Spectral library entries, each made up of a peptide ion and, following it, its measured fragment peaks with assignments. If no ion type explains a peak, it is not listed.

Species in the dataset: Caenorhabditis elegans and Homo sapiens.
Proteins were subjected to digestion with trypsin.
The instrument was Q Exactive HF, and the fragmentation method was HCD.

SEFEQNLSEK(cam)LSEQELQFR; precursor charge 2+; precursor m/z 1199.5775
175.118 22 y1
189.085 9 a2
217.081 25 b2
277.118 24 int. EF
322.188 21 y2
364.149 22 b3
405.172 17 int. FEQ
450.244 20 y3
493.195 12 b4
563.325 31 y4
692.367 26 y5
735.298 14 b6
820.430 30 y6
848.369 12 b7
949.467 25 y7
1036.503 88 y8
1149.585 60 y9
1191.072 14 precursor-NH3²⁺
1334.711 45 y10
1362.645 14 b11
1463.738 30 y11
1550.779 100 y12
1663.858 26 y13
1777.923 23 y14
Est. probability: 0.90

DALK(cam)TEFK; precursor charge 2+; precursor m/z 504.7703
84.044 6 imm(E-H2O)
84.081 56 imm(K-NH3)
86.096 100 imm(L/I)
88.039 9 a1
120.081 48 imm(F)
129.102 77 y1-H2O
130.086 43 y1-NH3
147.113 70 y1
159.076 63 a2
187.071 33 b2
231.097 7 int. TE
276.170 7 y2-H2O
294.181 51 y2
405.215 6 y3-H2O
524.272 29 y4
709.385 32 y5
715.363 7 b6
822.472 13 y6
Est. probability: 0.90